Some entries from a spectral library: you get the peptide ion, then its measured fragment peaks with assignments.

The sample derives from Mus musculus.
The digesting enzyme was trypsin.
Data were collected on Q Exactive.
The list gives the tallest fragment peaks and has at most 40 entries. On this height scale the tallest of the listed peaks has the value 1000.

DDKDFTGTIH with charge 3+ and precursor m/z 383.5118
102.056(40)
110.072(200) (imm(H))
111.044(70)
120.081(1000) (imm(F))
129.102(170)
130.086(40)
133.086(70)
136.076(280)
147.113(90)
156.077(700) (y1)
159.076(40) (internal TG)
165.054(80)
176.107(40)
182.081(260)
185.056(50)
199.180(50)
203.066(40) (a2)
230.114(40)
239.102(80)
241.154(90)
249.123(130) (internal FT)
260.197(40)
269.160(90) (y2)
288.203(40)
297.131(70)
325.145(50)
341.147(40) (b3-H2O)
359.157(50) (b3)
367.196(420)
409.219(60) (y4-H2O)
427.230(220) (y4)
456.172(50) (b4-H2O)
470.332(60)
474.183(110) (b4)
489.304(140)
527.356(50)
573.274(40)
584.377(140)
618.347(90)
621.250(70) (b5)
How sure: 0.99

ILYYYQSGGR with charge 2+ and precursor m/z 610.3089
100.113(210)
101.071(100) (imm(Q))
114.128(90)
120.081(70)
129.103(100)
130.087(70)
136.076(650) (imm(Y))
147.113(70)
159.092(100)
175.120(80) (y1)
175.144(200)
185.165(130)
199.180(760) (a2)
227.175(550) (b2)
249.159(80)
279.133(90)
299.139(190) (internal YY-CO)
316.151(70)
327.135(130) (internal YY)
376.194(150) (y4)
387.298(70)
390.239(80) (b3)
430.194(110)
448.201(100)
465.152(130)
504.252(210) (y5)
536.190(210)
566.202(70)
577.312(80)
588.267(110)
593.260(100)
594.800(170)
601.304(180) (prec-H2O^2)
667.316(580) (y6)
697.436(110)
830.377(570) (y7)
919.435(90)
993.441(1000) (y8)
995.440(100)
1106.520(160) (y9)
How sure: 0.99

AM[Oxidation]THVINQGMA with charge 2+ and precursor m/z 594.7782
101.071(170) (imm(Q))
104.053(1000) (imm(M))
110.072(50) (imm(H))
113.071(80)
127.087(90)
132.077(60)
138.055(40)
155.082(50) (b2-CH4SO)
161.074(140) (internal GM-CO)
186.087(50) (internal QG)
189.069(160) (internal GM)
221.095(260) (y2)
226.082(50)
243.109(130) (internal NQ)
278.118(40) (y3)
300.131(60) (internal NQG)
392.195(130) (b7^2)
400.708(300)
428.191(60)
447.712(70) (b8-NH3^2)
453.712(80)
456.224(230) (b8^2)
462.226(50)
467.711(70)
476.223(220) (b9-NH3^2)
484.735(340) (b9^2)
492.258(40) (b5-CH4SO)
503.743(50)
528.261(120) (a5)
556.255(220) (b5)
669.339(240) (b6)
671.830(90)
757.855(140)
783.381(190) (b7)
815.365(160)
904.461(100) (b9-CH4SO)
911.441(90) (b8)
951.433(110) (b9-NH3)
968.461(600) (b9)
970.465(60)
How sure: 0.95